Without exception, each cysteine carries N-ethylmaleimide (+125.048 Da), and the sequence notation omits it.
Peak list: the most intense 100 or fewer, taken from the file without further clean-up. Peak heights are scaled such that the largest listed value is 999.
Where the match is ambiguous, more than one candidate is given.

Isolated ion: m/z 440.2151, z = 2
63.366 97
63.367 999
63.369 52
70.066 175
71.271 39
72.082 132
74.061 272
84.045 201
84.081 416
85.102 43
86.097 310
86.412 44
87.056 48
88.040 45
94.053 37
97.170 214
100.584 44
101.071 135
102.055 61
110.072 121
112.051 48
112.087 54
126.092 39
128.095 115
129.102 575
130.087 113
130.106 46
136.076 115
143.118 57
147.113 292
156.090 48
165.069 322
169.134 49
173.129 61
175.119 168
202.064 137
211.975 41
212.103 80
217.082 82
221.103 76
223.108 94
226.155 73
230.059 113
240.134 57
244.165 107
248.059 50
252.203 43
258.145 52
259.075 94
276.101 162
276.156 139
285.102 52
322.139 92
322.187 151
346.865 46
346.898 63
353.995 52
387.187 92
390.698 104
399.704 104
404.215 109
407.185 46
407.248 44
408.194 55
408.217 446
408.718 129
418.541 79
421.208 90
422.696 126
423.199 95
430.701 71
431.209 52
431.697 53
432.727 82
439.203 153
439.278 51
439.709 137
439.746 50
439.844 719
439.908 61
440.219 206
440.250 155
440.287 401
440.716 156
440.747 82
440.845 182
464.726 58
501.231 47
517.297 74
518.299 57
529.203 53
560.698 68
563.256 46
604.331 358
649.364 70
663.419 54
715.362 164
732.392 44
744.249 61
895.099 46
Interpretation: M[+15.9949]QSLQEK
Confidence in the match: 0.99
Modified residues: oxidation on M1
Chemical formula: C35H62N10O14S
Monoisotopic mass: 878.4168 Da
Error: -1.3 ppm
Backbone bonds with an ion: 6 of 6
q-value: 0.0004
Observed mass: 878.416 Da
Residues the ladder does not order: none
Explained peaks: y1-H2O = 129.102, precursor-CH4SO²⁺ = 408.217, Imm-K-NH3 = 84.081, y5 = 604.331, Imm-L/I = 86.097, y1 = 147.113, precursor²⁺ = 440.219, Imm-E-H2O = 84.045, y6-NH3 = 715.362, b2 = 276.101, precursor²⁺ 13C = 440.716, y2 = 276.156, Imm-Q = 101.071, precursor-CH4SO²⁺ 13C = 408.718, y1-NH3 = 130.087, y3 = 404.215, b2-NH3 = 259.075, y3-NH3 = 387.187, b2-CH4SO = 212.103, y4 = 517.297, Imm-E = 102.055, y2-H2O = 258.145, precursor-H2O²⁺ = 431.209, y1-H2O 13C = 130.106, y6 = 732.392

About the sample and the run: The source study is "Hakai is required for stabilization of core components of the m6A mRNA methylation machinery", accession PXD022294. Organism: Drosophila melanogaster. Recorded for this sample: strain: S2R+; material: cells; genotype: control knockdown (lacZ dsRNA). Digestion was done with trypsin. Mass spectrometer: Q Exactive Plus. Fragmentation method: HCD.